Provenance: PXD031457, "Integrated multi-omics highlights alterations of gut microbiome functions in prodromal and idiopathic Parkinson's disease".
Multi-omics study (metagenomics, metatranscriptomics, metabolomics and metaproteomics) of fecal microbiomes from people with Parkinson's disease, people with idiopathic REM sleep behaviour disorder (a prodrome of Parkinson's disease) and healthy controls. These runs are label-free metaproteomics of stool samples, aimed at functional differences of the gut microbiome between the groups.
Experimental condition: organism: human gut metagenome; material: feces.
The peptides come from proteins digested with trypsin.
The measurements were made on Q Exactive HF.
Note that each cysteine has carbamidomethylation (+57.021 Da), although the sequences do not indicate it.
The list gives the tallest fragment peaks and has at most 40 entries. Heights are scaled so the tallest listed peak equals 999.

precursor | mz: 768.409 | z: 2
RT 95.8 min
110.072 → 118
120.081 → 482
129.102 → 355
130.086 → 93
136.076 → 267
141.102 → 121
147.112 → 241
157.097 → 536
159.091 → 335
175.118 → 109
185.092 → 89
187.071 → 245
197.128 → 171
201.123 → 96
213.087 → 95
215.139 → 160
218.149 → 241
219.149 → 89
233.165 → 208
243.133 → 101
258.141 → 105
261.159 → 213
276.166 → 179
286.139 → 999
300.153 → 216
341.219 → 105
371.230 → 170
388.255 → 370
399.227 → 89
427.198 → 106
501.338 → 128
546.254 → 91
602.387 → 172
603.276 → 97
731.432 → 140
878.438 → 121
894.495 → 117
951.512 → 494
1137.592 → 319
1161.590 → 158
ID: VGEIWGYETIGIAK
Confidence in the match: almost certain
Other contenders: none found
Modifications: none
Formula: C72H110N16O21
Calculated mass: 1534.8031 Da
Intensity explained: 72%
Backbone bonds with an ion: 11 of 13
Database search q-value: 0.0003
Measured neutral mass: 1534.803 Da
Labelled peaks: 286.139 = b3 | 157.097 = b2 | 951.512 = y9 | 388.255 = y4 | 129.102 = a2 | 159.091 = immonium W | 1137.592 = y10 | 136.076 = immonium Y | 187.071 = internal GE | 218.149 = y2 | 147.112 = y1 | 300.153 = internal GEI | 602.387 = y6 | 197.128 = internal TI-H2O | 371.230 = y4-NH3 | 215.139 = internal TI | 731.432 = y7 | 501.338 = y5 | 894.495 = y8 | 258.141 = a3 | 243.133 = internal EI | 201.123 = y2-NH3 | 130.086 = y1-NH3 | 399.227 = b4